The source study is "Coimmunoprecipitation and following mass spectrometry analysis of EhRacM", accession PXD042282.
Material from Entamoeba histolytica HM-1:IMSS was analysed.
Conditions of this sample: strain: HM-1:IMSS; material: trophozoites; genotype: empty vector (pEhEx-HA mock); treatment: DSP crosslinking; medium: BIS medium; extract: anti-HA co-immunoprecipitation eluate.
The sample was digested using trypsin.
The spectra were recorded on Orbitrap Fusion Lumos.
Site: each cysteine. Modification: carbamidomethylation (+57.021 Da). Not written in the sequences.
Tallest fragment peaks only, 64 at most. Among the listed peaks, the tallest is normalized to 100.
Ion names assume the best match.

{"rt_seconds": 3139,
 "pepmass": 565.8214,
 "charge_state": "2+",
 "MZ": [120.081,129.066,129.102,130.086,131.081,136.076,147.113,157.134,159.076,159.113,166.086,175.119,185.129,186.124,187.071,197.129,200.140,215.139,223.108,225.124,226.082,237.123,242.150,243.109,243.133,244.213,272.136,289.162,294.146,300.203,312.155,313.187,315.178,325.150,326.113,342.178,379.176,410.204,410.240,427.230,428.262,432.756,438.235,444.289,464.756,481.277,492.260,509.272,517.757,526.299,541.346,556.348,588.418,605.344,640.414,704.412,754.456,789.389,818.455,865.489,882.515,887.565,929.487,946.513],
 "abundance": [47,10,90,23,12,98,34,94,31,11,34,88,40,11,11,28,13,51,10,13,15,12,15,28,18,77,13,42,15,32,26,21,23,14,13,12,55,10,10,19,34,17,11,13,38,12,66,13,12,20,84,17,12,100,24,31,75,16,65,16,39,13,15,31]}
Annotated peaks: y1 at 175.119; y3 at 379.176; y4 at 492.260; y5 at 605.344; y6 at 704.412; y7 at 818.455; y8 at 946.513; b2 at 185.129; b3 at 313.187; b4 at 427.230; b5 at 526.299; y3-CH4SO at 315.178; y4-CH4SO at 428.262; y5-CH4SO at 541.346; y6-CH4SO at 640.414; y7-CH4SO at 754.456; y8-CH4SO at 882.515; y8-NH3 at 929.487; b4-NH3 at 410.204; b5-NH3 at 509.272; a2 at 157.134; internal-QNV at 342.178
Match: ALQNVIIGM[Oxidation]R
Chance of being right: 0.99
Mods: oxidation on M9
Chemical formula: C48H87N15O14S
Precursor error: +0.4 ppm
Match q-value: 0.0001
Protein match: Ccaat-box-binding transcription factor, putative (EHI_132370, C4M8Q0)
Location: 293-302
Observed mass: 1129.628 Da
Residues the ladder does not order: A1-L2, G8-M9